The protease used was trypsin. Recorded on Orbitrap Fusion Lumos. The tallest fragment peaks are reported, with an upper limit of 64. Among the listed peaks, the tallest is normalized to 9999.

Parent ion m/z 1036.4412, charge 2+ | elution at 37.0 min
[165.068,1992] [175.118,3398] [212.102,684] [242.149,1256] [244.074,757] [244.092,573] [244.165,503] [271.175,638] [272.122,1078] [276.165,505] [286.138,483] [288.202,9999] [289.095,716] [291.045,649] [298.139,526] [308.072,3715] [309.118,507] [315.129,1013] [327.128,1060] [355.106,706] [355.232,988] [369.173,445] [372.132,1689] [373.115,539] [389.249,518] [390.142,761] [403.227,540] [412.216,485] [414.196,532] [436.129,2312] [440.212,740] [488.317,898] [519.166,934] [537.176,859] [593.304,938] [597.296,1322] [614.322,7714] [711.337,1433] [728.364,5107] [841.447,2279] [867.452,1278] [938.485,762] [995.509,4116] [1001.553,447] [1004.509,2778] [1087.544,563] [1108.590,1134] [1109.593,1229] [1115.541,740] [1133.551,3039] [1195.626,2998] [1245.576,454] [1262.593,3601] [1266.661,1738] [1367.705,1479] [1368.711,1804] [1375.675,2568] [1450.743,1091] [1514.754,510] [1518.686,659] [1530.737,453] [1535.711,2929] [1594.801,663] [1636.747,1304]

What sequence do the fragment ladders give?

Neutral precursor mass: 2070.868 Da, from m/z 1036.4412 at charge 2+.

y ions, from the C-terminus, starting at water plus a proton (19.018):
y1 175.118: +156.100 = R
y2 288.202: +113.084 = L/I
y3 403.227: +115.025 = D
y5 614.322: +211.095 = a mass that would fit N + P
y6 728.364: +114.042 = N
y7 841.447: +113.083 = L/I
y8 1004.509: +163.062 = Y
y9 1133.551: +129.042 = E
y10 1262.593: +129.042 = E
y11 1375.675: +113.082 = L/I
y12 1535.711: +160.036 = C(+57.02)
y13 1636.747: +101.036 = T
Subtract the last y ion from the whole peptide (MH+): 435.13 = a gap (residues unknown)

For the b series, read from the N-terminus and start from a proton (1.007):
b2 308.072: +307.065 = a mass that would fit C(+57.02) + M(+15.99)
b3 436.129: +128.057 = Q
b4 537.176: +101.047 = T

That gives [307.065 Da]QTC(+57.02)LEEYLN[211.095 Da]DLR; these steps do not settle the rest. L stands for leucine or isoleucine, which have the same mass.

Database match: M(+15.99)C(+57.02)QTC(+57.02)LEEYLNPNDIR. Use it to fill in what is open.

307.065 = M(+15.99)C(+57.02) (calculated 307.066)
211.095 = PN (calculated 211.096)
Its calculated mass is 2070.881 Da, and the precursor gives 2070.868.

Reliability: 99%
Ions assigned: 175.118 [y1], 212.102 [int. NP], 244.074 [b2-CH4SO], 271.175 [y2-NH3], 288.202 [y2], 289.095 [int. C(+57.02)Q], 308.072 [b2], 327.128 [int. PND], 372.132 [b3-CH4SO], 390.142 [int. C(+57.02)QT], 403.227 [y3], 436.129 [b3], 440.212 [int. PNDI], 519.166 [b4-H2O], 537.176 [b4], 597.296 [y5-NH3], 614.322 [y5], 711.337 [y6-NH3], 728.364 [y6], 841.447 [y7], 1004.509 [y8], 1115.541 [y9-H2O], 1133.551 [y9], 1245.576 [y10-NH3], 1262.593 [y10], 1375.675 [y11], 1518.686 [y12-NH3], 1535.711 [y12], 1636.747 [y13]